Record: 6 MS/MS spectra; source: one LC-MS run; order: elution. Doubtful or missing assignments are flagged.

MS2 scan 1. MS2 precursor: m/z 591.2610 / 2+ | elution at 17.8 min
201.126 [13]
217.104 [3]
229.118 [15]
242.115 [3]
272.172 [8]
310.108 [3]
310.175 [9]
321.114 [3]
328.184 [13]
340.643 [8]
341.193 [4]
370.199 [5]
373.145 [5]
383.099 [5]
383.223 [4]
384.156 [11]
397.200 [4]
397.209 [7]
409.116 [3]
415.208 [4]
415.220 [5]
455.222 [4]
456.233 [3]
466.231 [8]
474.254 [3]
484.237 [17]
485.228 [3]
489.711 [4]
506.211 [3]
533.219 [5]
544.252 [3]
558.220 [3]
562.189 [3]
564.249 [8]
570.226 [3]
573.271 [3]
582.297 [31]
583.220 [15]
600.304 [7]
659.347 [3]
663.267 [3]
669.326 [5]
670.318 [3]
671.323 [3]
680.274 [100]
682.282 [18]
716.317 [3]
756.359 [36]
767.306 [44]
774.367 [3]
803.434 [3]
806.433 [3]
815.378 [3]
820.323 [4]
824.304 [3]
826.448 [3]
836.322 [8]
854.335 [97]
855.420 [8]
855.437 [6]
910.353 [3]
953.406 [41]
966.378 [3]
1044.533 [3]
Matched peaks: [(272.172, "y2+ +PR"), (583.220, "y5+ +GSS[+79.9663]"), (680.274, "y6+ +P"), (340.643, "y6++"), (767.306, "y7+ +S"), (384.156, "y7++"), (854.335, "y8+ +S"), (953.406, "y9+ +V"), (229.118, "b2+ +EV"), (328.184, "b3+ +V"), (415.220, "b4+ +S"), (910.353, "b9+"), (341.193, "y3-H3PO4+"), (582.297, "y6-H3PO4+"), (669.326, "y7-H3PO4+"), (756.359, "y8-H3PO4+"), (836.322, "y8-H2O+"), (855.437, "y9-H3PO4+"), (310.175, "b3-H2O+"), (397.209, "b4-H2O+"), (484.237, "b5-H2O+"), (201.126, "a2+"), (242.115, "int. SPG")]
Best candidate: EVVSSPGSS[+79.9663]PR
Certainty: 0.95
Calculated mass: 1180.5125 Da
Precursor mass error: -4.3 ppm
Explained intensity: 74%
Cleavages seen: 6 of 10

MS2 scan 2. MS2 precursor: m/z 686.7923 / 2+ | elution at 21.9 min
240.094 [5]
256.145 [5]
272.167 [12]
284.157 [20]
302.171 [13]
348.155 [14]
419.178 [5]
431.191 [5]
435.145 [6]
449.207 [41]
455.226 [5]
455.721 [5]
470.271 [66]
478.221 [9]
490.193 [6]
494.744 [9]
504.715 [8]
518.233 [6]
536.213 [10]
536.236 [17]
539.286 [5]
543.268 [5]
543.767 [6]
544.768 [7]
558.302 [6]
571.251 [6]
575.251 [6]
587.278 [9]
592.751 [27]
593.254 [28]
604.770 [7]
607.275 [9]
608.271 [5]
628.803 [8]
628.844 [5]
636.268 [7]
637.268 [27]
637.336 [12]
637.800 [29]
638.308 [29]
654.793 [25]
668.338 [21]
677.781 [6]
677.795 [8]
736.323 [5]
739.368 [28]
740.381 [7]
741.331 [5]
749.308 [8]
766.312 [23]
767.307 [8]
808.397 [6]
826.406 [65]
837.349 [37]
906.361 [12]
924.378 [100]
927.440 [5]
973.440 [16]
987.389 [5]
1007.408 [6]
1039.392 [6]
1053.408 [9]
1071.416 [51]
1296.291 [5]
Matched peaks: [(272.167, "y2+ +PR"), (470.271, "y4+ +PT"), (637.268, "y5+ +S[+79.9663]"), (766.312, "y6+ +E"), (837.349, "y7+ +A"), (419.178, "y7++"), (924.378, "y8+ +S"), (1071.416, "y9+ +M[+15.9949]"), (536.213, "y9++"), (592.751, "y10++ +L"), (636.268, "y11++ +S"), (302.171, "b3+ +TSL"), (449.207, "b4+ +M[+15.9949]"), (536.236, "b5+ +S"), (607.275, "b6+ +A"), (736.323, "b7+ +E"), (539.286, "y5-H3PO4+"), (668.338, "y6-H3PO4+"), (739.368, "y7-H3PO4+"), (826.406, "y8-H3PO4+"), (906.361, "y8-H2O+"), (973.440, "y9-H3PO4+"), (1053.408, "y9-H2O+"), (543.767, "y10-H3PO4++"), (587.278, "y11-H3PO4++"), (284.157, "b3-H2O+"), (431.191, "b4-H2O+"), (518.233, "b5-H2O+"), (637.800, "precursor-H3PO4++"), (654.793, "precursor-CH4SO++"), (677.795, "precursor-H2O++"), (593.254, "y10++ M+1")]
Best candidate: TSLM[+15.9949]SAES[+79.9663]PTPR
Certainty: 0.98
Calculated mass: 1371.5741 Da
Precursor mass error: -3.0 ppm
Explained intensity: 76%
Cleavages seen: 9 of 11

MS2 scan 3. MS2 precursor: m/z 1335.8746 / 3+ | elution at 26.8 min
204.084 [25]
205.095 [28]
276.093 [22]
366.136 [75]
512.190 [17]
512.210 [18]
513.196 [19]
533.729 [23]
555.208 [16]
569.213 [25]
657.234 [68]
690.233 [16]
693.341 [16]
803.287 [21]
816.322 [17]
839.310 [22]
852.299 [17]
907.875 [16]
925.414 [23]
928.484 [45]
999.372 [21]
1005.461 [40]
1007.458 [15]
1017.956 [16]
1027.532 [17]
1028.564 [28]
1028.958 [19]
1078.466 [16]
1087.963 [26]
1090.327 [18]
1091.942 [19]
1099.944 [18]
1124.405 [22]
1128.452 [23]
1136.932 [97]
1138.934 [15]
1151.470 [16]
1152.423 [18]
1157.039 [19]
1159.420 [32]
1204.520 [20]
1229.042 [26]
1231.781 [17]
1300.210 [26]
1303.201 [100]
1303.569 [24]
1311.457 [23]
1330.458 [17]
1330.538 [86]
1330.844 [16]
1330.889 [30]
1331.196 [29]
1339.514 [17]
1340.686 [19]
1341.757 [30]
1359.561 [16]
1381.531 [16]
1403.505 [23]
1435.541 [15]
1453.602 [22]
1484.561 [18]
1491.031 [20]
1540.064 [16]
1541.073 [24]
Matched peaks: [(928.484, "y10+"), (693.341, "y14++"), (1453.602, "y27++"), (1124.405, "b19++"), (1303.201, "precursor-H3PO4+++")]
Best candidate: YVTKPNS[+79.9663]DDEDDGDEKEDDEEDKDDVPGPSTGGSLR
Certainty: 0.40
Could also be: YVT[+79.9663]KPNSDDEDDGDEKEDDEEDKDDVPGPSTGGSLR (prob. 0.20)

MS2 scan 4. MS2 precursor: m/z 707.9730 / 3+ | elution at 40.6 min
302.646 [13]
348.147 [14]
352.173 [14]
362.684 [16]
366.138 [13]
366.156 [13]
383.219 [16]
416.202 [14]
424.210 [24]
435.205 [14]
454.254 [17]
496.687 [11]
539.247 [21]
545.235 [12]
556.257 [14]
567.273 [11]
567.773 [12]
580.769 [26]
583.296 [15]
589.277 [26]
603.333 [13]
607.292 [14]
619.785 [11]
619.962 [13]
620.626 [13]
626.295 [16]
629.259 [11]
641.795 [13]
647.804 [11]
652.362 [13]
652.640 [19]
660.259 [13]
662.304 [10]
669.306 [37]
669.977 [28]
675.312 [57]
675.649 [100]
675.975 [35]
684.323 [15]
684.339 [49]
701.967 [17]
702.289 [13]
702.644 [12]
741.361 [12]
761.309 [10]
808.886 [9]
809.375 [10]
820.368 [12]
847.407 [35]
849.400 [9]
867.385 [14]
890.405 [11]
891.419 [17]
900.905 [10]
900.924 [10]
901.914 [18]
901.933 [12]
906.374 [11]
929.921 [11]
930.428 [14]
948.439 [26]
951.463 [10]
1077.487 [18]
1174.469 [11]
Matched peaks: [(383.219, "y3+ +AHR"), (454.254, "y4+ +A"), (583.296, "y5+ +E"), (684.339, "y6+ +T"), (847.407, "y7+ +Y"), (424.210, "y7++"), (948.439, "y8+ +T"), (567.773, "y9++ +W"), (808.886, "y13++"), (900.924, "y15++ +PS"), (619.962, "y16+++ +G"), (1174.469, "b10+"), (930.428, "y8-H2O+"), (890.405, "b9-H3PO4+"), (589.277, "b11-H3PO4++"), (629.259, "b11-H2O++"), (761.309, "b13-H2O++"), (675.312, "precursor-H3PO4+++"), (701.967, "precursor-H2O+++"), (702.289, "precursor-NH3+++"), (435.205, "int. TFW"), (675.649, "precursor-H3PO4+++ M+1")]
Best candidate: S[+79.9663]PGPSHPTFWTYTEAAHR
Certainty: 0.95
Calculated mass: 2120.9106 Da
Precursor mass error: -6.3 ppm
Explained intensity: 45%
Cleavages seen: 10 of 17

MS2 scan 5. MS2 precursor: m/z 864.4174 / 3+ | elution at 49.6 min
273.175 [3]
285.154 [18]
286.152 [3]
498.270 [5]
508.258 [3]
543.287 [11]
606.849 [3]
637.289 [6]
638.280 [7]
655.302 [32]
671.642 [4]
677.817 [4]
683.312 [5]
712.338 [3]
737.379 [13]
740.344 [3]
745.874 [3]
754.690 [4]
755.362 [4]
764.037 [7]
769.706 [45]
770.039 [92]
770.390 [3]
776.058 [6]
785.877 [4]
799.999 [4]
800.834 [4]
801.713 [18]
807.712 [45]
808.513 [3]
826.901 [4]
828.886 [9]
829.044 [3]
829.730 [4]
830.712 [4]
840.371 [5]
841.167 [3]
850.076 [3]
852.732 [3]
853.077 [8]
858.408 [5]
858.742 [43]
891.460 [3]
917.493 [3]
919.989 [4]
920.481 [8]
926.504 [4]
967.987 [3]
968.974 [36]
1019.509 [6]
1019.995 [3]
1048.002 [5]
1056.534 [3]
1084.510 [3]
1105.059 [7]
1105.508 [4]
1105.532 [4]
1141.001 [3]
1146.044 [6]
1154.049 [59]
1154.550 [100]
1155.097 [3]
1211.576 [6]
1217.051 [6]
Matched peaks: [(543.287, "y5+"), (926.504, "y9+"), (677.817, "y13++"), (968.974, "y19++"), (1019.509, "y20++ +T"), (1048.002, "y21++ +G"), (1105.532, "y22++ +D"), (1154.049, "y23++ +P"), (769.706, "y23+++"), (807.712, "y24+++ +N"), (285.154, "b3+ +GLN"), (655.302, "b7+"), (498.270, "y10-H3PO4++"), (919.989, "y19-H3PO4++"), (1056.534, "y22-H3PO4++"), (1105.059, "y23-H3PO4++"), (637.289, "b7-H2O+"), (638.280, "b7-NH3+"), (858.408, "precursor-H2O+++"), (858.742, "precursor-NH3+++"), (770.039, "y23+++ M+1"), (1154.550, "y23++ M+1")]
Best candidate: GLNPDGTPALSTLGGFS[+79.9663]PASKPSSPR
Certainty: 0.85
Calculated mass: 2590.2428 Da
Precursor mass error: -4.8 ppm
Explained intensity: 73%
Cleavages seen: 9 of 25

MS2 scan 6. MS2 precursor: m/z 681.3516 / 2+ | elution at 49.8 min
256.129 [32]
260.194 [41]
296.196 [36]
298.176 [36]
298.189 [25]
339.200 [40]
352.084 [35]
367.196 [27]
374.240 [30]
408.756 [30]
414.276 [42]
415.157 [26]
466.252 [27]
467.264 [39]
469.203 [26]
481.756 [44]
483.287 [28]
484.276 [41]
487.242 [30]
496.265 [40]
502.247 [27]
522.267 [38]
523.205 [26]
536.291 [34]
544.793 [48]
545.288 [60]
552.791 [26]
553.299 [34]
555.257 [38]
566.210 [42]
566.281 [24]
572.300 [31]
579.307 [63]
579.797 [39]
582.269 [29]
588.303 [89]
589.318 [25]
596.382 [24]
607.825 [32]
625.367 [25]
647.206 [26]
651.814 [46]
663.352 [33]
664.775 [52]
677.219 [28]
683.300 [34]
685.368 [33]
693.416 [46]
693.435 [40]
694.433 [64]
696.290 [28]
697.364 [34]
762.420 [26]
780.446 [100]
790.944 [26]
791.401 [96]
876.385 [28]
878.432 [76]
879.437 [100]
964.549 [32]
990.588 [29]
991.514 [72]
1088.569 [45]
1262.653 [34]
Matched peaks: [(260.194, "y2+ +IK"), (414.276, "y4+ +PG"), (791.401, "y7+ +PLS[+79.9663]"), (878.432, "y8+ +S"), (991.514, "y9+ +L"), (496.265, "y9++"), (1088.569, "y10+ +P"), (544.793, "y10++"), (588.303, "y11++ +S"), (1262.653, "y12+ +S"), (484.276, "b5+"), (483.287, "y5-H3PO4+"), (596.382, "y6-H3PO4+"), (693.435, "y7-H3PO4+"), (780.446, "y8-H3PO4+"), (990.588, "y10-H3PO4+"), (579.307, "y11-H2O++"), (579.797, "y11-NH3++"), (256.129, "b3-H2O+"), (553.299, "b6-H2O+"), (298.176, "int. SPL")]
Best candidate: VSSPLSPLS[+79.9663]PGIK
Certainty: 0.99
Calculated mass: 1360.7003 Da
Precursor mass error: -8.6 ppm
Explained intensity: 41%
Cleavages seen: 8 of 12

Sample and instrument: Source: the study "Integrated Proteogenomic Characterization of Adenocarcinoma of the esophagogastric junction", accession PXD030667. The sample was obtained from Homo sapiens. Proteogenomic study of adenocarcinoma of the esophagogastric junction (AEG), profiling the proteome and phosphoproteome of tumor tissues and paired normal adjacent tissues from 103 untreated patients. Tumor versus normal differences and proteomic subtypes of tumors were examined. Tissue ground in liquid nitrogen, Triton X-100 lysis, TCA precipitation, trypsin digestion; IMAC phosphopeptide enrichment for phosphoproteome; nanoElute nanoLC on 25 cm C18 column, timsTOF Pro in PASEF mode. Digestion: trypsin.